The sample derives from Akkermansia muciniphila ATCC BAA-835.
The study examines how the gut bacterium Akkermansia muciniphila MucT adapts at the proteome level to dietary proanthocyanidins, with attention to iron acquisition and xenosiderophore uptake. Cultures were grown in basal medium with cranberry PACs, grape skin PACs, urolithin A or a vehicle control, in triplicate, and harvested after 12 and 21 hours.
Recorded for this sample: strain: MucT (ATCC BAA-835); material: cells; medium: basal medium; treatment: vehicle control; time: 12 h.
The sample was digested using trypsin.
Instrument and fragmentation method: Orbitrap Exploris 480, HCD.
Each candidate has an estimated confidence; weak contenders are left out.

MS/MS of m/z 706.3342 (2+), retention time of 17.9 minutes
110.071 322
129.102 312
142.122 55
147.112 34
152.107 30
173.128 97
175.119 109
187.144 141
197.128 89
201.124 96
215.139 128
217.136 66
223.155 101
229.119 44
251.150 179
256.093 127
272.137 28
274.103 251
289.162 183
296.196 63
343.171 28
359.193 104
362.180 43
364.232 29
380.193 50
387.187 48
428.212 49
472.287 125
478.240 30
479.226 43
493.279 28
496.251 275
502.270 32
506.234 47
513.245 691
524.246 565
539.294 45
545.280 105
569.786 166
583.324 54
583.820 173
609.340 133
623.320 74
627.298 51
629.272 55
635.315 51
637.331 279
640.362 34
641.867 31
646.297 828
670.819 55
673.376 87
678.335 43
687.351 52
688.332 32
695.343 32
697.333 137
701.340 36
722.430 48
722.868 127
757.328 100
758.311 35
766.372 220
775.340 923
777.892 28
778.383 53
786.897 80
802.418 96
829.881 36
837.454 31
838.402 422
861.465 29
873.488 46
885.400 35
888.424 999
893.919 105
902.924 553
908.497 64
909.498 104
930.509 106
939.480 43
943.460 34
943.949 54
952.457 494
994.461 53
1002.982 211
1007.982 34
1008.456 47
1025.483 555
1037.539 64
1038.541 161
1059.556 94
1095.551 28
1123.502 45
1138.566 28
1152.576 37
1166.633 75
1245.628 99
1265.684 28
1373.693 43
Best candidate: ASDIHIEPMENR
Reliability: near certain, 99%
Modifications: none
Elemental formula: C58H94N18O21S
Calculated monoisotopic mass: 1410.6562 Da
Precursor mass error: -1.6 ppm
Cleavages seen: 10 of 11
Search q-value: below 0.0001
Source protein: Type II secretion system protein E (Amuc_1586, B2ULL9)
Protein positions: 176-187
Observed mass: 1410.654 Da
Order not fixed by the main ion series: P8-M9
Fragment matches: H immonium = 110.071, y1 = 175.119, internal-DI-CO = 201.124, internal-IH-CO = 223.155, internal-DI = 229.119, internal-IH = 251.150, b3-H2O = 256.093, y2-NH3 = 272.137, b3 = 274.103, y2 = 289.162, a4 = 359.193, internal-HIE-H2O = 362.180, internal-IHI = 364.232, internal-HIE = 380.193, b4 = 387.187, internal-IHIE = 493.279, a5 = 496.251, b5-H2O = 506.234, y8²⁺ = 513.245, b5 = 524.246, y9²⁺ = 569.786, y10²⁺ = 627.298, y5-NH3 = 629.272, b6 = 637.331, y5 = 646.297, y11²⁺ = 670.819, p-H2O²⁺ = 697.333, y6-H2O = 757.328, y6-NH3 = 758.311, b7 = 766.372, y6 = 775.340, y7 = 888.424, b9 = 994.461, y8-NH3 = 1008.456, y8 = 1025.483, b10 = 1123.502, y9 = 1138.566
Likely also present: LTVECQAQWEKEKGQNAR (3+, m/z 706.69): b2 = 215.139, y5 = 545.280, y6 = 673.376, y7 = 802.418, y8 = 930.509, y9 = 1059.556, y10 = 1245.628, y11 = 1373.693